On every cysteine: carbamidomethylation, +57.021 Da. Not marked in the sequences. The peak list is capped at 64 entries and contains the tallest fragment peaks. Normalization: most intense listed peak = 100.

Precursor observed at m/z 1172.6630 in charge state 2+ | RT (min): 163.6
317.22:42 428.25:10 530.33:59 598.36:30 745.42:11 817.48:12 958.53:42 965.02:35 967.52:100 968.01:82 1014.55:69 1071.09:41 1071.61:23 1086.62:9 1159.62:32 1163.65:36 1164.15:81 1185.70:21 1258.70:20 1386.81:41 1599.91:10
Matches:
- KAVEGLFNVKVENVSTVNVLGK: 0.99
Calculated monoisotopic mass: 2343.3162 Da
Error: -2.0 ppm
Bond coverage: 11 of 21
Taxon: Pseudomonas putida
Neutral mass: 2343.311 Da
Labelled peaks: y3 317.22, b4 428.25, y5 530.33, b6 598.36, b7 745.42, y8 817.48, b9 958.53, b18++ 965.02, b19++ 1014.55, b20++ 1071.09, b10 1086.62, y11 1159.62, parent-H2O++ 1163.65, parent-NH3++ 1164.15, b11 1185.70, y12 1258.70, y13 1386.81, y15 1599.91

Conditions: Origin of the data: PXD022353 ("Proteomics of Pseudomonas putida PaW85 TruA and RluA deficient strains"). Sample source (organism): Pseudomonas putida KT2440. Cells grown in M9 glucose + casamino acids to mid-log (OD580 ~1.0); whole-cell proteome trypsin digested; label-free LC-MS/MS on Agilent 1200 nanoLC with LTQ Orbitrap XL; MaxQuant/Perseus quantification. Recorded for this sample: strain: PaW85 (KT2440 isogenic); material: whole cells; genotype: truA deletion; medium: M9 glucose + casamino acids; time: mid-log phase. Digestion: trypsin. Source instrument: LTQ Orbitrap XL.